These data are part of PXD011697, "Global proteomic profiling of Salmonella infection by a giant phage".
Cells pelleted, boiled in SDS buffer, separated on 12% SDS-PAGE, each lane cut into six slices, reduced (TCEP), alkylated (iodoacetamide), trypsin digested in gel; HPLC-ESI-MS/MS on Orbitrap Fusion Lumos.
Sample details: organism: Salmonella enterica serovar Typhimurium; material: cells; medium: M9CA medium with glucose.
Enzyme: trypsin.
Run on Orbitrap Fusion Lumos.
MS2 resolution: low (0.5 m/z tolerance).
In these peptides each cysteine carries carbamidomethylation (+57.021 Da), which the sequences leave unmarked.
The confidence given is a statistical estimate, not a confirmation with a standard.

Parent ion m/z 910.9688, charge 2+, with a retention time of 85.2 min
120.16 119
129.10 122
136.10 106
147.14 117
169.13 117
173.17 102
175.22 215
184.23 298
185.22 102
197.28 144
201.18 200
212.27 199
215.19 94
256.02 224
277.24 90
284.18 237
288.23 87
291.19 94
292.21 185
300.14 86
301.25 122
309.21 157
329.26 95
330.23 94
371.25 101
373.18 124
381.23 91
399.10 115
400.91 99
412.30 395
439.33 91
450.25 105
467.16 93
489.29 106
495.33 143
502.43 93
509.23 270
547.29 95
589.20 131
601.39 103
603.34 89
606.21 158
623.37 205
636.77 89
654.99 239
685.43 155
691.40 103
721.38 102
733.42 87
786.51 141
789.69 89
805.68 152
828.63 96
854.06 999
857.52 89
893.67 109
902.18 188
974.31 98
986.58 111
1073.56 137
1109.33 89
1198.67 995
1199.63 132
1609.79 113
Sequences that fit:
  NPPWQPDEATLNGILR	99%
Mods: none
Chemical formula: C81H125N23O25
Explained intensity: 45%
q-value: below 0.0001
Order taken from the database: P6-D7, L11-I14
What each peak is:
120.16 119 ?
129.10 122 ?
136.10 106 ?
147.14 117 ?
169.13 117 ?
173.17 102 ?
175.22 215 y1
184.23 298 a2
185.22 102 ?
197.28 144 ?
201.18 200 ?
212.27 199 b2
215.19 94 ?
256.02 224 ?
277.24 90 ?
284.18 237 ?
288.23 87 y2
291.19 94 b3-H2O
292.21 185 b3-NH3
300.14 86 ?
301.25 122 ?
309.21 157 b3
329.26 95 ?
330.23 94 ?
371.25 101 ?
373.18 124 ?
381.23 91 ?
399.10 115 ?
400.91 99 ?
412.30 395 ?
439.33 91 ?
450.25 105 ?
467.16 93 ?
489.29 106 ?
495.33 143 b4
502.43 93 ?
509.23 270 ?
547.29 95 ?
589.20 131 ?
601.39 103 ?
603.34 89 ?
606.21 158 ?
623.37 205 b5
636.77 89 ?
654.99 239 ?
685.43 155 y6
691.40 103 ?
721.38 102 ?
733.42 87 ?
786.51 141 y7
789.69 89 ?
805.68 152 y14++
828.63 96 ?
854.06 999 y15++
857.52 89 y8
893.67 109 ?
902.18 188 precursor-H2O++
974.31 98 ?
986.58 111 y9
1073.56 137 ?
1109.33 89 ?
1198.67 995 y11
1199.63 132 y11 M+1
1609.79 113 y14